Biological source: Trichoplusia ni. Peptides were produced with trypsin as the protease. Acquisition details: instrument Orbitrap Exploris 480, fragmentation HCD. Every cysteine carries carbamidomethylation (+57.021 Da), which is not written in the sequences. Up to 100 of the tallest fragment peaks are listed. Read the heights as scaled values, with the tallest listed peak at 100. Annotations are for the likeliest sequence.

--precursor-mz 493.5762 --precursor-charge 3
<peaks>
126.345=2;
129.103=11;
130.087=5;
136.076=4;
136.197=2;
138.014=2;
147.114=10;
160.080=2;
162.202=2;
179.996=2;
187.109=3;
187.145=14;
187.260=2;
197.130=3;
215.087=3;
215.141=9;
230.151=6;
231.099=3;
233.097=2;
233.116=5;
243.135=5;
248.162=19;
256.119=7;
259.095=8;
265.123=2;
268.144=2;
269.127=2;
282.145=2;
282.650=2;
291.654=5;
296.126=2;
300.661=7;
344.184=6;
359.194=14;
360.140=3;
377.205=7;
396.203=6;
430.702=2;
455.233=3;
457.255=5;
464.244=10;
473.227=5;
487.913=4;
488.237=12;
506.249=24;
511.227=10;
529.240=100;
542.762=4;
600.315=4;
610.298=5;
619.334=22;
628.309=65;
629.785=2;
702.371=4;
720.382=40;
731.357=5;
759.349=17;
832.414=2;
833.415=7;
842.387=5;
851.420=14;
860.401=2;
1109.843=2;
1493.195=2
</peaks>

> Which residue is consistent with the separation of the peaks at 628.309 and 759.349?
Here the gap is 131.040, a match for methionine (M) with its residue mass of 131.040.

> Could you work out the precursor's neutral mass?
1477.707 Da, from (m/z − 1.00728) × 3.

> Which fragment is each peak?
147.114 = y_1, 248.162 = y_2, 377.205 = y_3, 506.249 = y_4, 619.334 = y_5, 720.382 = y_6, 851.420 = y_7, 529.240 = b_4, 265.123 = b_4^2, 628.309 = b_5, 759.349 = b_6, 860.401 = b_7, 430.702 = b_7^2, 129.103 = y_1-H2O, 130.087 = y_1-NH3, 230.151 = y_2-H2O, 359.194 = y_3-H2O, 488.237 = y_4-H2O, 702.371 = y_6-H2O, 833.415 = y_7-H2O, 268.144 = b_2-H2O, 269.127 = b_2-NH3, 396.203 = b_3-H2O, 511.227 = b_4-H2O, 256.119 = b_4-H2O^2, 610.298 = b_5-H2O, 842.387 = b_7-H2O, 542.762 = b_9-H2O^2, 600.315 = a_5, 731.357 = a_6, 187.145 = internal-TL-CO, 197.130 = internal-TL-H2O, 215.087 = internal-MT-H2O, 215.141 = internal-TL, 231.099 = internal-ET, 233.097 = internal-MT, 243.135 = internal-LE, 259.095 = internal-EE, 344.184 = internal-TLE, 360.140 = internal-EET, 473.227 = internal-TLEE

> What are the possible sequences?
ERQDVMTLEETK
Match confidence: near certain, 99%

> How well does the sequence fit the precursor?
The m/z should be 493.5767 in theory, so the error is -1.0 ppm.